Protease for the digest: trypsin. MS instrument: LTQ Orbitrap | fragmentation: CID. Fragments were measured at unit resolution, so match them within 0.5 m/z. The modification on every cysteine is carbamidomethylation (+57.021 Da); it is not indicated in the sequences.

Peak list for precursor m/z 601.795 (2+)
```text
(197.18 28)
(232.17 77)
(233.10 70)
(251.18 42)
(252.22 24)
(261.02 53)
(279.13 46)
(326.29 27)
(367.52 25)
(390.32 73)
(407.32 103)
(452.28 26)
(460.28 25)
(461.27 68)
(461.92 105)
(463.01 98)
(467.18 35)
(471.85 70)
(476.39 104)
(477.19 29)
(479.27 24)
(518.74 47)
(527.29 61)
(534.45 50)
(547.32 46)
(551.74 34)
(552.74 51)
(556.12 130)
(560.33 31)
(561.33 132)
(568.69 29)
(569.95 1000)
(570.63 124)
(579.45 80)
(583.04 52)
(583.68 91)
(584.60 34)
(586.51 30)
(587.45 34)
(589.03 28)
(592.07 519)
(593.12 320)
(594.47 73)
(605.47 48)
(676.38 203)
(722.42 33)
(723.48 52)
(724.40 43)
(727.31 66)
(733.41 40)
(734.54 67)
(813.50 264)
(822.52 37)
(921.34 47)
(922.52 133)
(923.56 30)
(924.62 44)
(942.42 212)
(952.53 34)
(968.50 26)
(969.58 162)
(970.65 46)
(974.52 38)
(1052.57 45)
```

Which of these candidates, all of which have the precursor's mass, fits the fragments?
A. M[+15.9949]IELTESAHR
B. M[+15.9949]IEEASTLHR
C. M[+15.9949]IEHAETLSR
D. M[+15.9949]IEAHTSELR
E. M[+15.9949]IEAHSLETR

M[+15.9949]IEHAETLSR, choice C. Matched fragment ions of the b and y series: 7 for A, 7 for B, 11 for C, 8 for D and 9 for E.

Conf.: 99%
Fragment matches:
261.02  b2
390.32  b3
407.32  y7²⁺
476.39  y4
527.29  b4
587.45  y5-H2O
605.47  y5
676.38  y6
727.31  b6
813.50  y7
942.42  y8